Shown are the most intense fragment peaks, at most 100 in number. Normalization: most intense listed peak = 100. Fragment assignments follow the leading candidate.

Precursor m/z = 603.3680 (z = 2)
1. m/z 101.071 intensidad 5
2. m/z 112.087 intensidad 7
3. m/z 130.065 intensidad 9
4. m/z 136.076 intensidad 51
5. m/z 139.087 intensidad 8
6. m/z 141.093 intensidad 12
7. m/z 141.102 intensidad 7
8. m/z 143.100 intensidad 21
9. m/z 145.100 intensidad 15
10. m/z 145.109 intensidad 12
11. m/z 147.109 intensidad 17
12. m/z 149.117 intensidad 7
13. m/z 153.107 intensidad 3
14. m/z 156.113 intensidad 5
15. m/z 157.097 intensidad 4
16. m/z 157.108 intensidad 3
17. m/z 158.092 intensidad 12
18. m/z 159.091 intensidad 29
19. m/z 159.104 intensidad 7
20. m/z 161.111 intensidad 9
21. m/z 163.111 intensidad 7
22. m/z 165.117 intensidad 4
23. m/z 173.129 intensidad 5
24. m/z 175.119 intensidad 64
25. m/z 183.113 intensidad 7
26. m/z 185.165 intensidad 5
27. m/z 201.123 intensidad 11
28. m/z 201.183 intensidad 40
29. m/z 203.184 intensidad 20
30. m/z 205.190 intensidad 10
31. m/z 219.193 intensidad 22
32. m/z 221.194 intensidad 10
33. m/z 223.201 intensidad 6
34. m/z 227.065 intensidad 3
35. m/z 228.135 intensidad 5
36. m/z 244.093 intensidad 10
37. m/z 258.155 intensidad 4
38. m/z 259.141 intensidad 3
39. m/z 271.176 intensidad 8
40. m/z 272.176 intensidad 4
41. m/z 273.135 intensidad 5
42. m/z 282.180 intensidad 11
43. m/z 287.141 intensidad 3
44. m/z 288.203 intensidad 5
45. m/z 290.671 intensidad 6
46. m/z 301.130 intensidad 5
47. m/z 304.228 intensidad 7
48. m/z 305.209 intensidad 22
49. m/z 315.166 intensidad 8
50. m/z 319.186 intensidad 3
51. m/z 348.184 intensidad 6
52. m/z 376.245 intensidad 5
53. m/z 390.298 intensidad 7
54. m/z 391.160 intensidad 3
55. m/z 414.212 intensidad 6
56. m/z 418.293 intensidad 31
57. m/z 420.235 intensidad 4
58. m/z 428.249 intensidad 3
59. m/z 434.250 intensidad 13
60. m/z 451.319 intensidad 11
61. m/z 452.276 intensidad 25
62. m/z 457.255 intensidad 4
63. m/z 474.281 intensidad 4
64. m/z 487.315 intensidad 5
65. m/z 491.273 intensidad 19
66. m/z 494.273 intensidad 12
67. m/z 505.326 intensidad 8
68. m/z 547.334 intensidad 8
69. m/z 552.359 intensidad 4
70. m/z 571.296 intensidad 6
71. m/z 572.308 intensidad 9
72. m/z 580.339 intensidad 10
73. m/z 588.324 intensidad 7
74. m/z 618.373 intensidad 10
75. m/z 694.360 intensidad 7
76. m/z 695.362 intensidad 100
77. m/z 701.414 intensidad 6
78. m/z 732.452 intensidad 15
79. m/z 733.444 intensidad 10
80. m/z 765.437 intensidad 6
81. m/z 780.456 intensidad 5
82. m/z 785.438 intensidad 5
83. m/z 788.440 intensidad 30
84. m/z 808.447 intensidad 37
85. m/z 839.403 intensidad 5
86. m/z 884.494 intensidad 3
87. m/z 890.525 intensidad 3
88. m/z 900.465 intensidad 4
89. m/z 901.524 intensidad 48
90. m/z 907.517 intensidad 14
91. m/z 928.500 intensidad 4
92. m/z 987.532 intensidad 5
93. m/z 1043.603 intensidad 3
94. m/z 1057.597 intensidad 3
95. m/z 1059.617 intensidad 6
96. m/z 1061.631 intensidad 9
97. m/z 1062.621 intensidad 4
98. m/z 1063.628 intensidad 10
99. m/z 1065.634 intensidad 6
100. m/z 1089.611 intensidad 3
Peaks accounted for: {"175.119": "y(1)", "418.293": "b(1)", "788.440": "y(6)", "159.091": "W immonium", "732.452": "b(4)", "158.092": "y(1)-NH3", "271.176": "y(2)-NH3", "315.166": "int. SIN", "505.326": "b(2)", "390.298": "a(1)", "112.087": "R-NH3 immonium", "588.324": "y(4)", "701.414": "y(5)", "414.212": "int. INW", "571.296": "y(4)-NH3", "288.203": "y(2)", "487.315": "b(2)-H2O", "457.255": "y(3)-NH3", "474.281": "y(3)", "157.108": "y(1)-H2O"}
Best candidate: (itraq8)-ISINWLR, probability 0.99
Modified residues: an iTRAQ 8-plex tag on the N-terminus
Bond coverage: 6 of 6
Organism: Microcystis aeruginosa

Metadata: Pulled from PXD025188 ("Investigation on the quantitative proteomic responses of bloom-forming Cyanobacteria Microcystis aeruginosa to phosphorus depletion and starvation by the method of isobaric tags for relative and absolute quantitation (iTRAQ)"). The sample originates from Microcystis aeruginosa. Sample conditions: strain: FACHB-905; material: cells; medium: BG-11 with varied phosphorus; time: 7 days; mixed conditions: phosphorus 5.4 mg/L (2 replicates), 0.054 mg/L (3 replicates), 0 mg/L (3 replicates); fraction: SCX fraction 6. The proteins were cleaved with trypsin. Run on Q Exactive HF, fragmented with HCD.